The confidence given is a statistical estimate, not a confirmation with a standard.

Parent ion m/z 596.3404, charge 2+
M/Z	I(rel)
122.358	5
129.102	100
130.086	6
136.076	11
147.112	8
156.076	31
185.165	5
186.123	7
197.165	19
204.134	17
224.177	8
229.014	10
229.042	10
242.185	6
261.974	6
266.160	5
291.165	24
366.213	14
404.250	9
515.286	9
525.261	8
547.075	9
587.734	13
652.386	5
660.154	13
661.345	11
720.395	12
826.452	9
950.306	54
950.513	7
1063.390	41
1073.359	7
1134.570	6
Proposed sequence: KLTEPASVPIH (prob. 90%)
Modified residues: none
Precursor error: +0.3 ppm
Cleavages seen: 4 of 10
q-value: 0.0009
Taxon: Homo sapiens
Peaks accounted for:
y1 156.076
b2-H2O 224.177
b2 242.185
y3 366.213
y7 720.395
b8 826.452
y9 950.513

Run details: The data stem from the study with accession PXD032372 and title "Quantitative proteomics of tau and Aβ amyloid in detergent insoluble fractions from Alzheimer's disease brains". In terms of species, the sample is from Homo sapiens. Enzyme: Lys-N. Recorded with HCD fragmentation (instrument: Orbitrap Eclipse).